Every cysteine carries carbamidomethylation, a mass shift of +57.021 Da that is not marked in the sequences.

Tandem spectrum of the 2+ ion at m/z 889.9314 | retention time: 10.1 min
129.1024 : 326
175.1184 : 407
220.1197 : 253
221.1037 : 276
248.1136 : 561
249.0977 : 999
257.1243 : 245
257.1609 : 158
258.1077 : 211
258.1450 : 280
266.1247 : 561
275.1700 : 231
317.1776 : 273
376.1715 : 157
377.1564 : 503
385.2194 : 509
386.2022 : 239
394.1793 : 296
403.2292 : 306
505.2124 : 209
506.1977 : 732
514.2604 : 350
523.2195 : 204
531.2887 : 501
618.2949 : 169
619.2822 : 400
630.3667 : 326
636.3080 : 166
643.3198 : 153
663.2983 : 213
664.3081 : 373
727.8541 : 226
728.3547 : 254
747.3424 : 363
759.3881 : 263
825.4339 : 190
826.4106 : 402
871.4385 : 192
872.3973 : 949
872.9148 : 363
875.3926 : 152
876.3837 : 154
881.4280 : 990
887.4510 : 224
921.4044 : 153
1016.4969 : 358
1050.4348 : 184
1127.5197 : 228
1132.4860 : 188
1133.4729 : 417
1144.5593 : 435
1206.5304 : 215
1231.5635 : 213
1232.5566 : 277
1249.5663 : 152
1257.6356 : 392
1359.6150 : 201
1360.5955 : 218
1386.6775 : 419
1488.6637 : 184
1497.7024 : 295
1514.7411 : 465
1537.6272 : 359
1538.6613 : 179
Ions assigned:
y1-H2O	129.1024
b2-H2O	248.1136
b2-NH3	249.0977
internal-QQ	257.1243
y2-H2O	257.1609
internal-QE	258.1077
y2-NH3	258.1450
b2	266.1247
y2	275.1700
b3-H2O	376.1715
b3-NH3	377.1564
y3-H2O	385.2194
y3-NH3	386.2022
b3	394.1793
y3	403.2292
b4-H2O	505.2124
b4-NH3	506.1977
y4-NH3	514.2604
b4	523.2195
y4	531.2887
b5-H2O	618.2949
b5-NH3	619.2822
y5	630.3667
b5	636.3080
b6-NH3	747.3424
b7-H2O	875.3926
b7-NH3	876.3837
parent-NH3^2	881.4280
b9-NH3	1132.4860
b10-NH3	1231.5635
b10-NH3 iso1	1232.5566
b11-NH3	1359.6150
Candidate: QHQELQEQQVQQQK
Confidence: fairly confident, 90%
Modified residues: none | Bond coverage: 8 of 13 | Source protein: Involucrin (IVL, A0ABI0P6Q9) | Organism: Bos taurus

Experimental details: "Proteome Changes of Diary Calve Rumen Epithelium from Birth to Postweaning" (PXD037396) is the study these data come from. Sample origin: Bos taurus. Conditions of this sample: strain: Holstein; material: rumen epithelium. The sample was digested using trypsin. Spectra were recorded on Q Exactive HF using HCD fragmentation.